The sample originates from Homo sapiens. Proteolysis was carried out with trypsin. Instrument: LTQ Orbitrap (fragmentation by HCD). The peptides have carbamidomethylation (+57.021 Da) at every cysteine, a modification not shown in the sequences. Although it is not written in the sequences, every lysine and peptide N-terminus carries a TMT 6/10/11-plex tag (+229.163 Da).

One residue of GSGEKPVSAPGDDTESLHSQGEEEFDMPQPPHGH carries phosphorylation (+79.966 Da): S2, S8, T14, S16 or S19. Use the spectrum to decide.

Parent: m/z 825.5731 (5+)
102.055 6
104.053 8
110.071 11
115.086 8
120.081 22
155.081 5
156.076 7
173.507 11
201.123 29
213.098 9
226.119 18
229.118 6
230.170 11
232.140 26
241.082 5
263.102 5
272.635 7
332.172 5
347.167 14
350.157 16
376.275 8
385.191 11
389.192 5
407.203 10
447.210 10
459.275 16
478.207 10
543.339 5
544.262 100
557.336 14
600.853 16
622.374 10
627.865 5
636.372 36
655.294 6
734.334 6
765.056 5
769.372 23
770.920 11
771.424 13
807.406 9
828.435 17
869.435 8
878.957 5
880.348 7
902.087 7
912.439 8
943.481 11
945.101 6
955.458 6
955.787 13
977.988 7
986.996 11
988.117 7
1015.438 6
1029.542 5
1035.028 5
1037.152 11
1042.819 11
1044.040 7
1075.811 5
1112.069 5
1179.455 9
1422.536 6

Assigned site S19: GSGEKPVSAPGDDTESLHS(+79.97)QGEEEFDMPQPPHGH. Judged by b16++ at 986.996 and b18++ at 1112.069, the fit is to S19 and not to S16. b15++ at 943.481, b16++ at 986.996 and b18++ at 1112.069 can be explained by S19 but not by T14. Checked against b8++ at 600.853, b9++ at 636.372 and b13++ at 828.435: S19 fits, no fit for S8.

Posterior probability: 0.85
Other candidates: GSGEKPVSAPGDDTES(+79.97)LHSQGEEEFDMPQPPHGH (0.15)
Fragment annotation (best match): immonium E (102.055) | immonium M (104.053) | immonium H (110.071) | immonium F (120.081) | int. PG (155.081) | y1+ (156.076) | int. SL (201.123) | y2+ (213.098) | int. PQ (226.119) | cleaved tag (230.170) | int. FD (263.102) | y5++ (272.635) | int. PPH (332.172) | y3+ (350.157) | y7++ (385.191) | int. PPHG (389.192) | y4+ (447.210) | b5++ (459.275) | y5+ (544.262) | b7++ (557.336) | b8++ (600.853) | b9++ (636.372) | y6-NH3+ (655.294) | y7+ (769.372) | b12++ (770.920) | b12++ isotope (771.424) | b13++ (828.435) | b14++ (878.957) | b22+++ (902.087) | b15++ (943.481) | b23+++ (945.101) | b16-H2O++ (977.988) | b16++ (986.996) | b24+++ (988.117) | y9+ (1015.438) | b17-NH3++ (1035.028) | b18++ (1112.069)